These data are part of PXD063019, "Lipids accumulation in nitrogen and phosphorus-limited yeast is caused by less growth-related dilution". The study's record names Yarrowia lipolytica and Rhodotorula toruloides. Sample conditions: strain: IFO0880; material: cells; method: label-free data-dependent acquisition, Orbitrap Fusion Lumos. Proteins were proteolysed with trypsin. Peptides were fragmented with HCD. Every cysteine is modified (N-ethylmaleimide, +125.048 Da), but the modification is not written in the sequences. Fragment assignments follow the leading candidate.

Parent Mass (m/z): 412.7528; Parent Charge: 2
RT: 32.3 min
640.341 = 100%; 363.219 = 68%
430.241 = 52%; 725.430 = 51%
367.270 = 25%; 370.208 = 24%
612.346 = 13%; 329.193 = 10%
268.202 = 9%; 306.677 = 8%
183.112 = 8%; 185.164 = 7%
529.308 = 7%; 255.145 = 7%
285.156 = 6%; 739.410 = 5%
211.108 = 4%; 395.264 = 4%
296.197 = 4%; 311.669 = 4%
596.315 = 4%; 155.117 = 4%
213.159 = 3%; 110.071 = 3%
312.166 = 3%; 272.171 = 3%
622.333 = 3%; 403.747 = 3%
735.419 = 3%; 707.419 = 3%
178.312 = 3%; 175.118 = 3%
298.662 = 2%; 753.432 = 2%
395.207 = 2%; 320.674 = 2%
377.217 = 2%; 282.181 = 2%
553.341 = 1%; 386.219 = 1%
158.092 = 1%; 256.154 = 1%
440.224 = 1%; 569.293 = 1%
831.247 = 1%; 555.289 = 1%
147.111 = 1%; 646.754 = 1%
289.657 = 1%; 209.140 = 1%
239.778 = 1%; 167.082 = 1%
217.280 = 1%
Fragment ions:
y1 +R 175.118
y2 +P 272.171
y3 +G 329.193
y4 +T 430.241
y5 +V 529.308
y6 +T[Dehydrated] 612.346
y6^2 306.677
y7 +I 725.430
y7^2 363.219
b2 +VI 213.159
b3 +T[Dehydrated] 296.197
b4 +V 395.264
y1-17 158.092
y2-17 255.145
y3-17 312.166
y5-18^2 256.154
y7-18 707.419
a2 185.164
a3 268.202
a4 367.270
precursor-18^2 403.747
internal-T[Dehydrated]V-28 155.117
internal-T[Dehydrated]V 183.112
Shortlist:
#1 VIT[Dehydrated]VTGPR	fairly high, 90%
PTMs: dehydration on T3
Theoretical neutral mass: 823.4916 Da
Matched intensity: 61%
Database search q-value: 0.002
Neutral mass: 823.491 Da